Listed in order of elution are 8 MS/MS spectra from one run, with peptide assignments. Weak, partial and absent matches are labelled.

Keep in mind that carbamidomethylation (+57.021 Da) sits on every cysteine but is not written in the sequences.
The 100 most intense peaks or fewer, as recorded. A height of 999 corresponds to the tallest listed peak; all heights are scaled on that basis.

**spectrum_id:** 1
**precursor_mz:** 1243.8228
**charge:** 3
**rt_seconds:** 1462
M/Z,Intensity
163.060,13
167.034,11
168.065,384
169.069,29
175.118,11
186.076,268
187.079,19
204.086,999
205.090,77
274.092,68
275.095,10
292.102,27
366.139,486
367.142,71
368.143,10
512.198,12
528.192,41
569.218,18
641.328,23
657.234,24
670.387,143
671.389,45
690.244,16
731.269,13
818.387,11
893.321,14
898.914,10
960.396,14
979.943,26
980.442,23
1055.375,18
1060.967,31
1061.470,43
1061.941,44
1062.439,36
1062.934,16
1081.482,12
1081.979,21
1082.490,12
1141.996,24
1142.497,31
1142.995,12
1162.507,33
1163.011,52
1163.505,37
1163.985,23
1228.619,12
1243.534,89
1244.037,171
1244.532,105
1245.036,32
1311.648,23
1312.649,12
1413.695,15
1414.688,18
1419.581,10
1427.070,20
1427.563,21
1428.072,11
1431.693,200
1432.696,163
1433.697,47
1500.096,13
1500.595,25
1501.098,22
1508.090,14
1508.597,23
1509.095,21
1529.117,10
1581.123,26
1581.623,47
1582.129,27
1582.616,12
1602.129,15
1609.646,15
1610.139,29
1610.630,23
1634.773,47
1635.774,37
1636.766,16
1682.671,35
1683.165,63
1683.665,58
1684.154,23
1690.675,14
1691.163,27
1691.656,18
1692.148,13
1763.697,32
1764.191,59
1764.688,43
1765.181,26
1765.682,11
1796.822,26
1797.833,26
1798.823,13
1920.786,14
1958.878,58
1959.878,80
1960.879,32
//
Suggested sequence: unassigned

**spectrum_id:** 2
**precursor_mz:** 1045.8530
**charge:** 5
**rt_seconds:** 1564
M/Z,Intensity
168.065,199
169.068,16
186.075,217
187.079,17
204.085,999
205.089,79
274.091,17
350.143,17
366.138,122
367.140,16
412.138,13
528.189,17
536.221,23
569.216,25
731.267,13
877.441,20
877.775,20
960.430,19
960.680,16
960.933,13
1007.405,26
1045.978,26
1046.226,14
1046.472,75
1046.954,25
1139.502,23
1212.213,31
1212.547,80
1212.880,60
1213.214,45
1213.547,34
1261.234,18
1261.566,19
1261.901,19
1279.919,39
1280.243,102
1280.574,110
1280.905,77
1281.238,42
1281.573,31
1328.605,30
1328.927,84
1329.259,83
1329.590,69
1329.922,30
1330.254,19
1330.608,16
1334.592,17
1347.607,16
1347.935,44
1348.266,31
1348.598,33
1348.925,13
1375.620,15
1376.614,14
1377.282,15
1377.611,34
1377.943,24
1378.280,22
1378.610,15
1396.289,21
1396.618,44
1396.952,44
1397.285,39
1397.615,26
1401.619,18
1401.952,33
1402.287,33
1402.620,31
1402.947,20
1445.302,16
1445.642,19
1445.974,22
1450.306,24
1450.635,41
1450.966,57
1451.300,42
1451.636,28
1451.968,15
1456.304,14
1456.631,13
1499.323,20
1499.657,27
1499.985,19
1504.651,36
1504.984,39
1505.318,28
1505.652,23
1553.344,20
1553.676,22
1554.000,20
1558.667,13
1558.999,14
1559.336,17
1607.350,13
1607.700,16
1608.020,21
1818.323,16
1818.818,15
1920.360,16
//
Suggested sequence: no peptide assigned

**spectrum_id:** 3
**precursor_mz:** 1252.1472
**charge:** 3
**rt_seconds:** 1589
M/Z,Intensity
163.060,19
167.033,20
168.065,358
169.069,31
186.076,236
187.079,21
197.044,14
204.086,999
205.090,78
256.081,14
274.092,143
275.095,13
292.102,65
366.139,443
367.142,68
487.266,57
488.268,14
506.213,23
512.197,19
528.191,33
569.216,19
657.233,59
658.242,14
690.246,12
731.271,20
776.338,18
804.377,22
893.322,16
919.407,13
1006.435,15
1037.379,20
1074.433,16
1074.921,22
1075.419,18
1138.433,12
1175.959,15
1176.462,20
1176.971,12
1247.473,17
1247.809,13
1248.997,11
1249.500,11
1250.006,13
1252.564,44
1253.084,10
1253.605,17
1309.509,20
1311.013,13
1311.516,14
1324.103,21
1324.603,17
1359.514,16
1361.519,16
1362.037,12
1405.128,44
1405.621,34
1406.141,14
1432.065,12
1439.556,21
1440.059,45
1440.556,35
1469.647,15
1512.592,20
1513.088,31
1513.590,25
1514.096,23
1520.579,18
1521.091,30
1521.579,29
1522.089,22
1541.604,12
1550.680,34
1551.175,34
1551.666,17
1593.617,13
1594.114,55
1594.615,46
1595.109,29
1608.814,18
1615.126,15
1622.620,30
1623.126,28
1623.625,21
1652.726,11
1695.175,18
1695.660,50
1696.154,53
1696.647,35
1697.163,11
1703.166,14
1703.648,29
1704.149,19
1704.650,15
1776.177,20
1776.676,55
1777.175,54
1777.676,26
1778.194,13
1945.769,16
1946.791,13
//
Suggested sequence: none found

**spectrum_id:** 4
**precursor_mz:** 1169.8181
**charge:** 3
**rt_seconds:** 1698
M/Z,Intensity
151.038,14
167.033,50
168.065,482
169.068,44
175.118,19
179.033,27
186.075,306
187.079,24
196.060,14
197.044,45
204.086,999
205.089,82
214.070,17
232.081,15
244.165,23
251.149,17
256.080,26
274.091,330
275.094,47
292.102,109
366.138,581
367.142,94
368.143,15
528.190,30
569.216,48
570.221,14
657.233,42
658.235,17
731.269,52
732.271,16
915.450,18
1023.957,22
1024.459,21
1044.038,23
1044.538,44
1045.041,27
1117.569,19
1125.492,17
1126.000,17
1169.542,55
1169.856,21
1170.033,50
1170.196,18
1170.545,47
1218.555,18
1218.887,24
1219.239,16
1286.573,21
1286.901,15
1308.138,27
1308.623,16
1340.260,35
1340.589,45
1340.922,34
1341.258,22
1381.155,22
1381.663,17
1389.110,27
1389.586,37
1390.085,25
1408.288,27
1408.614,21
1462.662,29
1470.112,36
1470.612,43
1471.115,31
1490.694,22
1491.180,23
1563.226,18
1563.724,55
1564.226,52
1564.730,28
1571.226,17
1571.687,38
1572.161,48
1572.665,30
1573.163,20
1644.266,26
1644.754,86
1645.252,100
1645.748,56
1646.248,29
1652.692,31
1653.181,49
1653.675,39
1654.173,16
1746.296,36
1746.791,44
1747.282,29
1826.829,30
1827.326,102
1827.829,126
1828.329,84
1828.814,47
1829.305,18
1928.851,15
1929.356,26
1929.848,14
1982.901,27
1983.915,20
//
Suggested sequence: unassigned

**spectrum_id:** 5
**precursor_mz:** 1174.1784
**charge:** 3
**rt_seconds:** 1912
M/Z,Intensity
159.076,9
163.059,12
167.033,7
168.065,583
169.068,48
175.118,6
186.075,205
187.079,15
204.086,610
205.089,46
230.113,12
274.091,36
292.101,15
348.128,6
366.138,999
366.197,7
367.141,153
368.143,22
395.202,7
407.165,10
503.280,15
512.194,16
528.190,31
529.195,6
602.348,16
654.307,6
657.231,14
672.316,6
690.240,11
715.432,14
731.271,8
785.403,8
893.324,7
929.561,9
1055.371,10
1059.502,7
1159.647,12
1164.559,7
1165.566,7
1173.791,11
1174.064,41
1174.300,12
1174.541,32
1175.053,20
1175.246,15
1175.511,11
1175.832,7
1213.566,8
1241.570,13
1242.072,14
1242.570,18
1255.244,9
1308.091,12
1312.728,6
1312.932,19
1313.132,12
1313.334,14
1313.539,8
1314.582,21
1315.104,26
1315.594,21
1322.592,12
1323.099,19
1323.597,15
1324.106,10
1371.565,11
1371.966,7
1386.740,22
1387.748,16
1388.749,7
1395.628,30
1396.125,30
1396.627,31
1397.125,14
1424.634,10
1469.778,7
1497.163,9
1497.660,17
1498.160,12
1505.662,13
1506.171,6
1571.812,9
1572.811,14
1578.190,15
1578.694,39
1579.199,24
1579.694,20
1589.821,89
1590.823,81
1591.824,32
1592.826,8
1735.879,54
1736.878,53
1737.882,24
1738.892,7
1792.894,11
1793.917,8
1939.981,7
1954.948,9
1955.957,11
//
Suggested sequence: EVNDTLLVNELK plus an N-glycan near 2134 Da; its composition is open (90%)
Peaks accounted for:
* 168.065 = oxonium HexNAc-2H2O
* 169.068 = oxonium HexNAc-2H2O isotope
* 186.075 = oxonium HexNAc-H2O
* 187.079 = oxonium HexNAc-H2O isotope
* 204.086 = oxonium HexNAc
* 205.089 = oxonium HexNAc isotope
* 366.138 = oxonium HexHexNAc
* 367.141 = oxonium HexHexNAc isotope
* 368.143 = oxonium HexHexNAc 2nd isotope
* 503.280 = y4
* 512.194 = oxonium HexHexNAcFuc
* 528.190 = oxonium Hex2HexNAc
* 529.195 = oxonium Hex2HexNAc isotope
* 602.348 = y5
* 715.432 = y6
* 1386.740 = Y0
* 1387.748 = Y0 isotope
* 1388.749 = Y0 2nd isotope
* 1589.821 = Y1
* 1590.823 = Y1 isotope
* 1591.824 = Y1 2nd isotope
* 1592.826 = Y1 3rd isotope
* 1735.879 = Y1+Fuc
* 1736.878 = Y1+Fuc isotope
* 1737.882 = Y1+Fuc 2nd isotope
* 1738.892 = Y1+Fuc 3rd isotope
* 1792.894 = Y2

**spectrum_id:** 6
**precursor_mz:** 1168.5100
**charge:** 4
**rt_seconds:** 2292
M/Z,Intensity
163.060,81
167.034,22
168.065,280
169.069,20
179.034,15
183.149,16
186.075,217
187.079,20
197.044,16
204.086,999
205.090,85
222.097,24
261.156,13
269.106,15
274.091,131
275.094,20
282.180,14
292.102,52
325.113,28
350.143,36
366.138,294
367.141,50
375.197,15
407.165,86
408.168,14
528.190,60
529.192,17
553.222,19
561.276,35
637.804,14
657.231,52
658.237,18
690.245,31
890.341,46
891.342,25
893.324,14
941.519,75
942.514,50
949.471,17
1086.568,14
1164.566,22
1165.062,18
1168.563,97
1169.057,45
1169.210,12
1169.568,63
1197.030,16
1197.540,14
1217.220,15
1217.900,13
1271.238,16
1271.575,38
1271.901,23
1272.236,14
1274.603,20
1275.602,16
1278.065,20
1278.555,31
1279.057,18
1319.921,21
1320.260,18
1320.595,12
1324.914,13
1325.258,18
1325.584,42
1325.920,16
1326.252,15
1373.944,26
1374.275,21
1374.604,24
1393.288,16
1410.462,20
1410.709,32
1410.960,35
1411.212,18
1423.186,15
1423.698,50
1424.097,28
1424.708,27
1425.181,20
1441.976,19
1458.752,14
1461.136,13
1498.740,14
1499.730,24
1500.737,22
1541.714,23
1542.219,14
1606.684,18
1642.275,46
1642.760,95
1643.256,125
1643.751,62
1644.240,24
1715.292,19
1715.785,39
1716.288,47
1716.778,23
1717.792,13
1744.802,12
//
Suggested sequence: MHYDQSQPPYYNVTAMNVPIAVWNGGK with an N-glycan of about 1591 Da, composition not settled (90%)
Peaks accounted for:
* 168.065 = oxonium HexNAc-2H2O
* 169.069 = oxonium HexNAc-2H2O isotope
* 186.075 = oxonium HexNAc-H2O
* 187.079 = oxonium HexNAc-H2O isotope
* 204.086 = oxonium HexNAc
* 205.090 = oxonium HexNAc isotope
* 261.156 = y3
* 269.106 = b2
* 282.180 = int. PIA
* 366.138 = oxonium HexHexNAc
* 367.141 = oxonium HexHexNAc isotope
* 375.197 = y4
* 528.190 = oxonium Hex2HexNAc
* 529.192 = oxonium Hex2HexNAc isotope
* 561.276 = y5
* 890.341 = b7
* 891.342 = b7 isotope
* 941.519 = y9
* 942.514 = y9 isotope
* 1324.914 = Y5+++
* 1325.258 = Y5+++ isotope
* 1325.584 = Y5+++ 2nd isotope
* 1325.920 = Y5+++ 3rd isotope
* 1642.275 = Y1++
* 1715.292 = Y1+Fuc++
* 1715.785 = Y1+Fuc++ isotope
* 1716.288 = Y1+Fuc++ 2nd isotope
* 1716.778 = Y1+Fuc++ 3rd isotope

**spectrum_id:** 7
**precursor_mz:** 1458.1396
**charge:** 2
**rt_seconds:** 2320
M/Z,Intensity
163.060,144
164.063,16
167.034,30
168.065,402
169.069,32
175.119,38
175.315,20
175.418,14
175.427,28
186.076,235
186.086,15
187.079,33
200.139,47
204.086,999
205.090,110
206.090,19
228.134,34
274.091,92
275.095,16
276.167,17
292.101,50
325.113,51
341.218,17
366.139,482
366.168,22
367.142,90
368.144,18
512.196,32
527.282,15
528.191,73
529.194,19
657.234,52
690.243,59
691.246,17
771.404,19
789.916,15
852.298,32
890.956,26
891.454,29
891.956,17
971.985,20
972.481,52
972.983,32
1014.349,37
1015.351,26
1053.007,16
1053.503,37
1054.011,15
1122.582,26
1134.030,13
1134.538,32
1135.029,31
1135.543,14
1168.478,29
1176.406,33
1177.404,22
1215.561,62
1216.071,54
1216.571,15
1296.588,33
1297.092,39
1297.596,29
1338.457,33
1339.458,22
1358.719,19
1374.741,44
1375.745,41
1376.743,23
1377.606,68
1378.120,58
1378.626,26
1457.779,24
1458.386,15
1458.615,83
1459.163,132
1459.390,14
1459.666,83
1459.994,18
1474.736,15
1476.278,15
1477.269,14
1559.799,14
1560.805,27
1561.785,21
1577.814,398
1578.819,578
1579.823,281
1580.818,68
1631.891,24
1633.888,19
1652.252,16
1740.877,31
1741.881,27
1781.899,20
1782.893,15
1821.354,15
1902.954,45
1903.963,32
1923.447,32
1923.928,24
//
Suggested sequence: NILDALMLNTTR plus an N-glycan near 1541 Da; its composition is open (90%)
Peaks accounted for:
* 168.065 = oxonium HexNAc-2H2O
* 169.069 = oxonium HexNAc-2H2O isotope
* 175.119 = y1
* 186.076 = oxonium HexNAc-H2O
* 187.079 = oxonium HexNAc-H2O isotope
* 200.139 = a2
* 204.086 = oxonium HexNAc
* 205.090 = oxonium HexNAc isotope
* 228.134 = b2
* 276.167 = y2
* 341.218 = b3
* 366.139 = oxonium HexHexNAc
* 367.142 = oxonium HexHexNAc isotope
* 368.144 = oxonium HexHexNAc 2nd isotope
* 527.282 = b5
* 528.191 = oxonium Hex2HexNAc
* 529.194 = oxonium Hex2HexNAc isotope
* 771.404 = b7
* 890.956 = Y2++
* 891.454 = Y2++ isotope
* 891.956 = Y2++ 2nd isotope
* 971.985 = Y3++
* 1053.007 = Y4++
* 1053.503 = Y4++ isotope
* 1054.011 = Y4++ 2nd isotope
* 1134.030 = Y5++
* 1134.538 = Y5++ isotope
* 1374.741 = Y0
* 1375.745 = Y0 isotope
* 1376.743 = Y0 2nd isotope
* 1577.814 = Y1
* 1578.819 = Y1 isotope
* 1579.823 = Y1 2nd isotope
* 1580.818 = Y1 3rd isotope

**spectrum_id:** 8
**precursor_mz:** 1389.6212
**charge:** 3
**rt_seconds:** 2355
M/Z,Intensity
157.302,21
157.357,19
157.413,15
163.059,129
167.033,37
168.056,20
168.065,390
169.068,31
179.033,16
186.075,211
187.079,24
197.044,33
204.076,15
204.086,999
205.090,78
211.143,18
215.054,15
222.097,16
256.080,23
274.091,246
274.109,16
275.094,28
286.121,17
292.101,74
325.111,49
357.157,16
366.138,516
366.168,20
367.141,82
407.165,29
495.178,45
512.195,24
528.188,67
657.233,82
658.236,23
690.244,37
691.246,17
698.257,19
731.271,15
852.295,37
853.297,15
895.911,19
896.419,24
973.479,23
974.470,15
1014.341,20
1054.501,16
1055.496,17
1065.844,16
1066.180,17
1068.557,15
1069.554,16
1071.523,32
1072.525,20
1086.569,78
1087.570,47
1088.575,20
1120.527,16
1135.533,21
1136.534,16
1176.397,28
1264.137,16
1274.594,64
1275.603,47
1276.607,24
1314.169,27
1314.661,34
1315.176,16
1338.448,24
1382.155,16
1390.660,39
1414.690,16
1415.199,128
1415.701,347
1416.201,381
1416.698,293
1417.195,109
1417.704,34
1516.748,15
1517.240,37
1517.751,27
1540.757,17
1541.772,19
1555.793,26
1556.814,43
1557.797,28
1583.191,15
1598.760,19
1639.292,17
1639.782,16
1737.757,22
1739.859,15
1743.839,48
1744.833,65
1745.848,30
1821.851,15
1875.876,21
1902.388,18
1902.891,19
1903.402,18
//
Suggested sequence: MATPLLM(+15.99)QALPMGALPQGPMQNATK, glycosylated (about 1541 Da of glycan, composition uncertain) (90%)
Peaks accounted for:
* 168.065 = oxonium HexNAc-2H2O
* 169.068 = oxonium HexNAc-2H2O isotope
* 186.075 = oxonium HexNAc-H2O
* 187.079 = oxonium HexNAc-H2O isotope
* 204.086 = oxonium HexNAc
* 205.090 = oxonium HexNAc isotope
* 211.143 = int. PL
* 286.121 = b3-H2O
* 357.157 = int. PMQ
* 366.138 = oxonium HexHexNAc
* 367.141 = oxonium HexHexNAc isotope
* 528.188 = oxonium Hex2HexNAc
* 973.479 = b9
* 974.470 = y9
* 1054.501 = y10-NH3
* 1055.496 = y10-NH3 isotope
* 1068.557 = b10-H2O
* 1069.554 = b10-H2O isotope
* 1071.523 = y10
* 1072.525 = y10 isotope
* 1086.569 = b10
* 1087.570 = b10 isotope
* 1088.575 = b10 2nd isotope
* 1415.199 = Y1++
* 1415.701 = Y1++ isotope
* 1416.201 = Y1++ 2nd isotope
* 1416.698 = Y1++ 3rd isotope
* 1516.748 = Y2++
* 1517.240 = Y2++ isotope
* 1517.751 = Y2++ 2nd isotope
* 1540.757 = y15
* 1541.772 = y15 isotope
* 1555.793 = b15

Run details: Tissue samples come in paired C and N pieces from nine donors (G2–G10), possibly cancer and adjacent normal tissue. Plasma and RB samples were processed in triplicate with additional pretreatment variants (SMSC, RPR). The digest was prepared with trypsin. Fragmentation was done with HCD.